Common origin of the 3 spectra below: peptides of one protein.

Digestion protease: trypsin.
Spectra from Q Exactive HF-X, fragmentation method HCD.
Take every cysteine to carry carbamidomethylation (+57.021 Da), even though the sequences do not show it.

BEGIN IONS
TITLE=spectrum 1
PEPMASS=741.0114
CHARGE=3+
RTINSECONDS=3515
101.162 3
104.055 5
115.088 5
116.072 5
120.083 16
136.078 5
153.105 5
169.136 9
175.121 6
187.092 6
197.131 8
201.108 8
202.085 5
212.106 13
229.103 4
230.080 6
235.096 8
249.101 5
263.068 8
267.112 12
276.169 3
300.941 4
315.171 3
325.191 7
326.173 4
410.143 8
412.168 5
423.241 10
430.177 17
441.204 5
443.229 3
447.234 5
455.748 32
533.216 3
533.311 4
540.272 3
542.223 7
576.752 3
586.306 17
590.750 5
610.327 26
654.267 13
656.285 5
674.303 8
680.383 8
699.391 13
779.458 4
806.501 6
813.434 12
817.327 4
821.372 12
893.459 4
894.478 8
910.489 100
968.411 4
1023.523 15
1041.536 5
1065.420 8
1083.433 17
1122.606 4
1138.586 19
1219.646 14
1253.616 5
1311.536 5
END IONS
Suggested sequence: EHYPFFM[Oxidation]DPMPNLYFTR - 0.99
Annotated peaks: 104.055 imm M, 120.083 imm F, 136.078 imm Y, 175.121 y1, 201.108 int. PM-CO, 212.106 int. PN, 229.103 int. PM, 249.101 b2-H2O, 267.112 b2, 276.169 y2, 325.191 int. PNL, 410.143 int. FM[Oxidation]D, 412.168 b3-H2O, 423.241 y3, 430.177 b3, 447.234 y7-NH3++, 455.748 y7++, 533.216 b8-H2O++, 542.223 b8++, 586.306 y4, 590.750 b9++, 654.267 int. PFFM[Oxidation]D, 656.285 b5-H2O, 674.303 b5, 699.391 y5, 813.434 y6, 821.372 b6, 893.459 y7-NH3, 910.489 y7, 968.411 b7, 1023.523 y8-H2O, 1041.536 y8, 1065.420 b8-H2O, 1083.433 b8, 1138.586 y9, 1253.616 y10, 1311.536 b10

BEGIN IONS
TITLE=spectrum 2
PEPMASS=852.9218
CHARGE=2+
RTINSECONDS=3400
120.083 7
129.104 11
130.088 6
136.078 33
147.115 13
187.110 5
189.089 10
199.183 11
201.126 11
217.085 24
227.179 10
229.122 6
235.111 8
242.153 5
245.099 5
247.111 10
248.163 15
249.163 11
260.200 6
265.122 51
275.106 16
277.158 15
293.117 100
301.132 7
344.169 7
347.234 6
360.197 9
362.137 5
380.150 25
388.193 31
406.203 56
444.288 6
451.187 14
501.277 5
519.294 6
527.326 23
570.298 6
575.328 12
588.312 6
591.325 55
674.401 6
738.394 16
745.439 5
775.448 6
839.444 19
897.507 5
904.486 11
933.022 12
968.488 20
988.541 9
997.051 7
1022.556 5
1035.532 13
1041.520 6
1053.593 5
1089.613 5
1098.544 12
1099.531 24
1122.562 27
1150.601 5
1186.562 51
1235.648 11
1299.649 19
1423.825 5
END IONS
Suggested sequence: EYLLSMETFPM[Oxidation]VTK - 0.90
Annotated peaks: 120.083 imm F, 129.104 y1-H2O, 130.088 y1-NH3, 136.078 imm Y, 147.115 y1, 199.183 int. LL-CO, 201.126 int. LS, 227.179 int. LL, 245.099 int. PM[Oxidation], 248.163 y2, 249.163 int. YL-CO, 265.122 a2, 275.106 b2-H2O, 277.158 int. YL, 293.117 b2, 344.169 int. PM[Oxidation]V, 347.234 y3, 388.193 b3-H2O, 406.203 b3, 501.277 b4-H2O, 527.326 y5-CH4SO, 588.312 b5-H2O, 591.325 y5, 674.401 y6-CH4SO, 738.394 y6, 775.448 y7-CH4SO, 839.444 y7, 904.486 y8-CH4SO, 968.488 y8, 1035.532 y9-CH4SO, 1099.531 y9, 1122.562 y10-CH4SO, 1186.562 y10, 1235.648 y11-CH4SO, 1299.649 y11

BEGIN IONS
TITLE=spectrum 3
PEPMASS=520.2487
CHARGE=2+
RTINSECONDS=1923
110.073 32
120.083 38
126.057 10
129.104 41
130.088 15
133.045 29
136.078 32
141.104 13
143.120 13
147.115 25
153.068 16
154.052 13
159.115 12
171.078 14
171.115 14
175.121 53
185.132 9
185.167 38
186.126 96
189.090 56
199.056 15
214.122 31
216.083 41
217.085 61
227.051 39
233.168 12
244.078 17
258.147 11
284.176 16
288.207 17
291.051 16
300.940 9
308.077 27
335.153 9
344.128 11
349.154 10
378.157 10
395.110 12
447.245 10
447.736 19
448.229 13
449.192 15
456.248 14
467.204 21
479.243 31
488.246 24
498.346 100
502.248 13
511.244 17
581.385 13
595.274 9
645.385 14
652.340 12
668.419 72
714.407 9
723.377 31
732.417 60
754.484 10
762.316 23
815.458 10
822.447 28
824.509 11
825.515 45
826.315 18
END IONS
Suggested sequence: CM[Oxidation]SM[Oxidation]PLIR - 0.99
Annotated peaks: 133.045 a1, 175.121 y1, 244.078 b2-CH4SO, 288.207 y2, 308.077 b2, 395.110 b3, 488.246 precursor-CH4SO++, 498.346 y4, 511.244 precursor-H2O++, 581.385 y5-CH4SO, 645.385 y5, 668.419 y6-CH4SO, 714.407 y6-H2O, 732.417 y6, 815.458 y7-CH4SO

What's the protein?
Arginine deiminase (arcA, A0AAW9JM70, Carnobacterium maltaromaticum).

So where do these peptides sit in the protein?
EYLLSMETFPMVTK (107-120), EHYPFFMDPMPNLYFTR (144-160), CMSMPLIR (400-407).

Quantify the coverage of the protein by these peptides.
39/412 residues (9%).